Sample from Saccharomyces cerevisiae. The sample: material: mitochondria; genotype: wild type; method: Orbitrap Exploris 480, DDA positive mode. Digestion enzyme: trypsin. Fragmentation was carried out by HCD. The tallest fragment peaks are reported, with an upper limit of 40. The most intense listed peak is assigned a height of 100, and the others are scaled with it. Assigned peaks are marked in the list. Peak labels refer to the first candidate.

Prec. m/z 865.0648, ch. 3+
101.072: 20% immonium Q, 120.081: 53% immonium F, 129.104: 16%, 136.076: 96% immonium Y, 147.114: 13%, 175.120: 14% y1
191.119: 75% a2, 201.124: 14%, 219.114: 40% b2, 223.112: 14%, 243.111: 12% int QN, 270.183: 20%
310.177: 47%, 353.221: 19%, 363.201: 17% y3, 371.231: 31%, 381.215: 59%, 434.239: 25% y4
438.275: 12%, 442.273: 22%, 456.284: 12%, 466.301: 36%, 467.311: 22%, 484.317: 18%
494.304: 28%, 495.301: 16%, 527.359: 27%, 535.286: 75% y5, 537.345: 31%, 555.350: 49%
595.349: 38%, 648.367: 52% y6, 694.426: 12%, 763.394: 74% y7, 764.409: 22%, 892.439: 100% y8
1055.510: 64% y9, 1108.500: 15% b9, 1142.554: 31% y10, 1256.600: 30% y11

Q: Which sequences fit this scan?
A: AFYQSTHWSTQNSYEDITATSR (prob. 99%)

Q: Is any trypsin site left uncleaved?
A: Missed sites: 0.

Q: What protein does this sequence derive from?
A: Mitochondrial distribution and morphology protein 10 (MDM10, P18409), residues 11 to 32.

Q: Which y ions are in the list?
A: y1, y3, y4, y5, y6, y7, y8, y9, y10 and y11.